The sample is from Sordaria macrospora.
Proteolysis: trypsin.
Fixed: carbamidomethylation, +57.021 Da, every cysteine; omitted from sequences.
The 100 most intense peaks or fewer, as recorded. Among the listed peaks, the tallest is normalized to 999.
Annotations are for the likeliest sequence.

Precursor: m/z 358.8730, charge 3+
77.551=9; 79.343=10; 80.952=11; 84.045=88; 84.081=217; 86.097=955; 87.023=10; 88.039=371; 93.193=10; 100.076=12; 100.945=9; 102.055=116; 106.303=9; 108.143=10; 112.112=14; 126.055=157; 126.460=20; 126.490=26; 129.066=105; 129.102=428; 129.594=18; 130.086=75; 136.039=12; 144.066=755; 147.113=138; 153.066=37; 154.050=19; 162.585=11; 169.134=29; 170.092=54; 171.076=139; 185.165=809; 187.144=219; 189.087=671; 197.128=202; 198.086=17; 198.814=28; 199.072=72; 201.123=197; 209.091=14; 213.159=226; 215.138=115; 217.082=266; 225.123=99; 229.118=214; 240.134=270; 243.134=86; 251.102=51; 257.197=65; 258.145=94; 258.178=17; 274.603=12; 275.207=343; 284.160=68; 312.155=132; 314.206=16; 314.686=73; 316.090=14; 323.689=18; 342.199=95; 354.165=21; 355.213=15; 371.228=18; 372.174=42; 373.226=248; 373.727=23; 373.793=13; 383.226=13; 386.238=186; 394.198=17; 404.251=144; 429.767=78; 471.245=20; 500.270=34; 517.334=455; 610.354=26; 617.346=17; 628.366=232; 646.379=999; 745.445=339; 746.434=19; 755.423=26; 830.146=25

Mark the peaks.
y1 +K = 147.113, y2 +K = 275.207, y3 +E = 404.251, y4 +I = 517.334, y5 +E = 646.379, y5²⁺ = 323.689, y6 +V = 745.445, y6²⁺ = 373.226, y7²⁺ +L = 429.767, b2 +DT = 217.082, y1-H2O = 129.102, y1-NH3 = 130.086, y2-H2O = 257.197, y2-NH3 = 258.178, y2-NH3²⁺ = 129.594, y3-H2O = 386.238, y5-H2O = 628.366, y5-H2O²⁺ = 314.686, b2-H2O = 199.072, b3-H2O = 312.155, a1 = 88.039, a2 = 189.087, int(LV-CO) = 185.165, int(TL-CO) = 187.144, int(TL-H2O) = 197.128, int(VE-CO) = 201.123, int(LV) = 213.159, int(TL) = 215.138, int(EI-H2O) = 225.123, int(VE) = 229.118, int(EK-H2O) = 240.134, int(EI) = 243.134, int(EK) = 258.145, int(TLV) = 314.206, int(LVE) = 342.199, int(EIE-H2O) = 354.165, int(IEK) = 371.228, int(EIE) = 372.174, int(VEIE) = 471.245, int(EIEK) = 500.270, E-H2O immonium = 84.045, K-NH3 immonium = 84.081, L/I immonium = 86.097, E immonium = 102.055, y6²⁺ 13C = 373.727

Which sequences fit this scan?
DTLVEIEKK
Confidence: secure

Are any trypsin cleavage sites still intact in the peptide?
1 missed, following K8.

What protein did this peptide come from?
leucine--tRNA ligase (SMACR_08166, A0A8S8ZKG9), residues 31 to 39.

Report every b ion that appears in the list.
b2.

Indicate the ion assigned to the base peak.
Ion: y5. m/z: 646.379. Corresponds to the last 5 residues (EIEKK), charge 1+.